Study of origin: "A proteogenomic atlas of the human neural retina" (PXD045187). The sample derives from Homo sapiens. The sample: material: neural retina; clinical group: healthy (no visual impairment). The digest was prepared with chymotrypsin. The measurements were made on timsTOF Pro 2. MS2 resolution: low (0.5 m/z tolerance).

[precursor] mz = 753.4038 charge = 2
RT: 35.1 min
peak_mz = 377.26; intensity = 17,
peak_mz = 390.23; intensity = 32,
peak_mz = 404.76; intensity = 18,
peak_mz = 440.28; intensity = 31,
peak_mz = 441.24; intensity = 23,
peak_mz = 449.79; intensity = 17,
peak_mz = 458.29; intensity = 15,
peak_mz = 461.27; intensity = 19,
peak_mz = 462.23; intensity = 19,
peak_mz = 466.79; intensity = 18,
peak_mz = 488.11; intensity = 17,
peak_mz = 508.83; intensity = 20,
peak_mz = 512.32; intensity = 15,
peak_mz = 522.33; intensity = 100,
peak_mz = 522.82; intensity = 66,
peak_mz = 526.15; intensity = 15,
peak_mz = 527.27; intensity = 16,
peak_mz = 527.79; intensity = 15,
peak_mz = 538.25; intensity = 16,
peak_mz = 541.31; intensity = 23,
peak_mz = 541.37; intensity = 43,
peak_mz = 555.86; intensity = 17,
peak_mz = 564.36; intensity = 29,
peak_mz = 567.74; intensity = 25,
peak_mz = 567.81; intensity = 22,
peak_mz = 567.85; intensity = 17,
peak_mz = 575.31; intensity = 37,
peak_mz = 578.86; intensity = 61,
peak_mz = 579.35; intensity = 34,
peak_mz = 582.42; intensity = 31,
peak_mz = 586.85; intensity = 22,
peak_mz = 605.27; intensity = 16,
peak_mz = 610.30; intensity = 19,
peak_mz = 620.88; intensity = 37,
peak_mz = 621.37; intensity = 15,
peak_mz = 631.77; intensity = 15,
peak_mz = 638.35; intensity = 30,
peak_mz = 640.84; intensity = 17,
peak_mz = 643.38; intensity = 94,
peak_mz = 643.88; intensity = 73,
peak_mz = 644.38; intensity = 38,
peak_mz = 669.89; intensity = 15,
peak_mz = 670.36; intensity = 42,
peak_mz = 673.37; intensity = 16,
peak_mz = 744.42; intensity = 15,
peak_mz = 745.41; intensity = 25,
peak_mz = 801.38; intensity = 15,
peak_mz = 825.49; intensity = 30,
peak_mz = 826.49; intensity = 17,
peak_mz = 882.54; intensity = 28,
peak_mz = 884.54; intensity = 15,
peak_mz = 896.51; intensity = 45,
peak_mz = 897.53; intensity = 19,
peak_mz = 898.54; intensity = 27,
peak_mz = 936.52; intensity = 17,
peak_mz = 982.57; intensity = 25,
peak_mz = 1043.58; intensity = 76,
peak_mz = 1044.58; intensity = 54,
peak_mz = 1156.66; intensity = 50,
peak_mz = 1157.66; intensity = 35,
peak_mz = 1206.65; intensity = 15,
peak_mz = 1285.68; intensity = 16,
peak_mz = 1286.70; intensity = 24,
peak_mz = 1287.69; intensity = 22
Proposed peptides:
#1 ILNKINEAFIEMA - confident
Mods: none | Elemental formula: C68H112N16O20S | Precursor error: -1.9 ppm | Share of listed intensity explained: 37% | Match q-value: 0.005 | Source protein: Matrin-3 (MATR3, P43243) | Location: 430-442 | Precursor neutral mass: 1504.793 Da | Peptide ends: one end was not made by the enzyme
Identified fragments:
  610.30 y5
  582.42 b5
  825.49 b7
  896.51 b8
  1043.58 b9
  522.33 b9^2
  1156.66 b10
  578.86 b10^2
  1285.68 b11
  643.38 b11^2
  564.36 b5-H2O
  744.42 prec-H2O^2
  826.49 b7 iso1
  897.53 b8 iso1
  1044.58 b9 iso1
  1157.66 b10 iso1